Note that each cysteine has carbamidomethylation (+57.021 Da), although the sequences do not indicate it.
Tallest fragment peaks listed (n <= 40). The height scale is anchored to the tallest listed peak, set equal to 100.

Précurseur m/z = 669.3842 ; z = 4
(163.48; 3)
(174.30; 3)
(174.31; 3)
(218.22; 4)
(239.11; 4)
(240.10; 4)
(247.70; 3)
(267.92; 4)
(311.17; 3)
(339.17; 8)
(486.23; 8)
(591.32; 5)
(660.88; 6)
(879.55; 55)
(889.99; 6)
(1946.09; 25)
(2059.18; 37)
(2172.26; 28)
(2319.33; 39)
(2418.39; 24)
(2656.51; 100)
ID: QQVFILAATNRPDIIDPAILRPGR (strong)
Modified residues: none; Calculated monoisotopic mass: 2673.5079 Da; Intensity explained: 63%; Bonds covered: 6 of 23; Protein: Nuclear valosin-containing protein-like (Nvl, Q9DBY8)
Peak assignments: 239.11 b_2-H2O, 240.10 b_2-NH3, 339.17 b_3-NH3, 486.23 b_4-NH3, 879.55 y_8, 1946.09 y_18, 2059.18 y_19, 2172.26 y_20, 2319.33 y_21, 2418.39 y_22

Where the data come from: This one is from Mus musculus. The sample: strain: GC-1 spermatogonial cell line; material: cell lysate; extract: anti-Flag immunoprecipitation, in-gel digest. Protein cleavage by trypsin. The measurements were made on Orbitrap Fusion Lumos. Charge deconvolution was applied to those fragments whose charge was readable.